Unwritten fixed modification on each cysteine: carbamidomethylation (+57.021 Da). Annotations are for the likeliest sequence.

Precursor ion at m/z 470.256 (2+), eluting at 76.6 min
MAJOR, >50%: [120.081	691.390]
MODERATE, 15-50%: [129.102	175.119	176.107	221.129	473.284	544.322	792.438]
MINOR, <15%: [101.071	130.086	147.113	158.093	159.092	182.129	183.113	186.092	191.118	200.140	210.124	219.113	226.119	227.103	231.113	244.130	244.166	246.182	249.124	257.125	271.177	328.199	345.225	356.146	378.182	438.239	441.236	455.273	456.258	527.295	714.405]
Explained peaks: 175.119 (y1 +R), 345.225 (y3 +GL), 473.284 (y4 +Q), 544.322 (y5 +A), 691.390 (y6 +F), 792.438 (y7 +T), 249.124 (b2 +FT), 158.093 (y1-NH3), 271.177 (y2-NH3), 328.199 (y3-NH3), 455.273 (y4-H2O), 456.258 (y4-NH3), 527.295 (y5-NH3), 231.113 (b2-H2O), 378.182 (b3-H2O), 221.129 (a2), 191.118 (internal-FA-CO), 219.113 (internal-FA), 257.125 (internal-AQG), 101.071 (immonium Q), 120.081 (immonium F)
Proposed sequence: FTFAQGLR 0.99
Mods: none
Calculated monoisotopic mass: 938.4974 Da
Bonds covered: 6 of 7
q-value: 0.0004

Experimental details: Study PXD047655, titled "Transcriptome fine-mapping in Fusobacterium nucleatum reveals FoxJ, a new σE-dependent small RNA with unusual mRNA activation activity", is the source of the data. The origin of the sample is Fusobacterium nucleatum subsp. nucleatum ATCC 23726. Recorded for this sample: strain: ATCC 23726; material: cells; genome: NZ_CP028109.1. Cleaved with trypsin. Run on Orbitrap Fusion, fragmented with HCD.